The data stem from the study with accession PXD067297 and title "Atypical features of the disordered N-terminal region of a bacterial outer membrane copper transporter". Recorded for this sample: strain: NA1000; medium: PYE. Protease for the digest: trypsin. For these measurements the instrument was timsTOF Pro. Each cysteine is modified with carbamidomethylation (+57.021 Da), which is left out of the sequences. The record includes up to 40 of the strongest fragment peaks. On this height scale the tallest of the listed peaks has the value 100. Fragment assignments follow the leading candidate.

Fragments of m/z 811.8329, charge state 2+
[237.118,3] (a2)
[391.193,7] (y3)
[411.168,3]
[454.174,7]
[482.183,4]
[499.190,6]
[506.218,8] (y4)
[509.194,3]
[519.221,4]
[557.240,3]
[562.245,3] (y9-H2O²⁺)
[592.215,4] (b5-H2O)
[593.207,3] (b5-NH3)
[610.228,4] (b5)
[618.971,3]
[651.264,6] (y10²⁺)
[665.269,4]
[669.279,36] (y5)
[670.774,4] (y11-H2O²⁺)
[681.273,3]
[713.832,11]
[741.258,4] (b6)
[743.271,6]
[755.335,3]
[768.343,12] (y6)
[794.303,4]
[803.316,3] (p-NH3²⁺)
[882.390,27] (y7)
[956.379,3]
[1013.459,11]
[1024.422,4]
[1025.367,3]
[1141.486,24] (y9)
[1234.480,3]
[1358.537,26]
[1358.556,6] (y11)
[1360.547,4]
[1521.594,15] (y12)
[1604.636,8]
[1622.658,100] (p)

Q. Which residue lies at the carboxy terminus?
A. It is arginine (R).

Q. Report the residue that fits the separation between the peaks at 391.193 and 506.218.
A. The spacing of 115.025 matches aspartate (D), whose residue mass is 115.027.

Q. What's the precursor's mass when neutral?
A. Take the m/z, subtract 1.00728, multiply what remains by 2, and you get 1621.651 Da.

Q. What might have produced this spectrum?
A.
#1 TYGCQMNVYDSER	secure, 99%

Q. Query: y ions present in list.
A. y3, y4, y5, y6, y7, y9, y10, y11 and y12.

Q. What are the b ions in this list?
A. b5 and b6.

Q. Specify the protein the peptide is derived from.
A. tRNA-2-methylthio-N(6)-dimethylallyladenosine synthase (miaB, A0A0H3C5U7), residues 13 to 25.